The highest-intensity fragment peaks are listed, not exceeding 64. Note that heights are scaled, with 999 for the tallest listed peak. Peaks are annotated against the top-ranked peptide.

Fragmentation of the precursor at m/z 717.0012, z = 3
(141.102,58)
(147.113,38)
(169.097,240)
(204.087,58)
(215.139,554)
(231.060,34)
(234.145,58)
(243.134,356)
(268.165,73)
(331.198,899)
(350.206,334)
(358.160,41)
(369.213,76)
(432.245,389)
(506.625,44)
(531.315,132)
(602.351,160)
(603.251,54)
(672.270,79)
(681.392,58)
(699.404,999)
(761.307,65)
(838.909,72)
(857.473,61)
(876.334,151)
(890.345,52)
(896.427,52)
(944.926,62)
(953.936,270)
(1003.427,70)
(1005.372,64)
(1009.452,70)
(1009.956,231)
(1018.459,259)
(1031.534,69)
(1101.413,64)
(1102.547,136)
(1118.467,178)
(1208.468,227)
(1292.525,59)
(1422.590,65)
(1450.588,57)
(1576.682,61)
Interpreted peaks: y1 147.113, y2 234.145, y3 331.198, y4 432.245, y5 531.315, y6 602.351, y7 699.404, y7++ 350.206, y9 857.473, y11 1031.534, y17++ 838.909, y18++ 896.427, y19++ 953.936, y20++ 1018.459, b2 243.134, b3 358.160, b9 1003.427, b10 1118.467, b11++ 603.251, b12 1292.525, b14 1450.588, y7-H2O 681.392, y19-H2O++ 944.926, y20-H2O++ 1009.452, a2 215.139, a14 1422.590, internal-AP-CO 141.102, internal-AP 169.097, internal-DD 231.060, internal-PAV 268.165, internal-PAVT 369.213
What it could be:
#1 IEDDSGRETDSSSAPAVTPSK, 99%
Modified residues: none
Formula: C86H141N25O39
Theoretical neutral mass: 2147.9818 Da
Bonds covered: 15 of 20
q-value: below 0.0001
From protein: Ubiquitin carboxyl-terminal hydrolase 14 (Usp14, Q9JMA1)
Organism: Mus musculus

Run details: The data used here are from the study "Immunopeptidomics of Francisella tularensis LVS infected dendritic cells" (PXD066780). The peptides went into the measurement without being digested by a protease. Instrument for these spectra: Q Exactive.